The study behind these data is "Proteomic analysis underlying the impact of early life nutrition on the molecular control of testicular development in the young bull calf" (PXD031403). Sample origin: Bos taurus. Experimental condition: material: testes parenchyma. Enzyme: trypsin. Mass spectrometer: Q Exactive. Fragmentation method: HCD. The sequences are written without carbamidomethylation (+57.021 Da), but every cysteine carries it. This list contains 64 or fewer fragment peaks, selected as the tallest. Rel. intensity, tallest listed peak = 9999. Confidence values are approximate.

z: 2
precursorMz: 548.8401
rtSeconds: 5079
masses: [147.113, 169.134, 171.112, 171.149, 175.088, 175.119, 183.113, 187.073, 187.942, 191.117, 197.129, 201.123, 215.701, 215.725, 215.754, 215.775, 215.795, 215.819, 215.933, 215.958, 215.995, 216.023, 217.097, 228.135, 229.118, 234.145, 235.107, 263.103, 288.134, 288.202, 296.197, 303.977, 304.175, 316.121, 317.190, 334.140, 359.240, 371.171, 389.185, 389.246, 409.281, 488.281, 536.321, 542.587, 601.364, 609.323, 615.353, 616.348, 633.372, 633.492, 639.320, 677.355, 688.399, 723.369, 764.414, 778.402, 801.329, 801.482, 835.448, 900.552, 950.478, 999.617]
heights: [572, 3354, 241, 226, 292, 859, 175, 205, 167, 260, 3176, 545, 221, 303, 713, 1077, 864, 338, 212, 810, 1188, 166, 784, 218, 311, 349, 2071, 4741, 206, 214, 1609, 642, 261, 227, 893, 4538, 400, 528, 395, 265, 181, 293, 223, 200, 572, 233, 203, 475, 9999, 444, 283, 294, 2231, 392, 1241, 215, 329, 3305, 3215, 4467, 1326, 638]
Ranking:
  PVVLSLEALR [0.99]
Formula: C50H89N13O14 | Calculated mass: 1095.6652 Da | Intensity explained: 33% | Bonds covered: 9 of 9
Explained peaks: 169.134 -> a2, 175.119 -> y1, 197.129 -> b2, 288.202 -> y2, 296.197 -> b3, 359.240 -> y3, 409.281 -> b4, 488.281 -> y4, 601.364 -> y5, 688.399 -> y6, 801.482 -> y7, 900.552 -> y8, 999.617 -> y9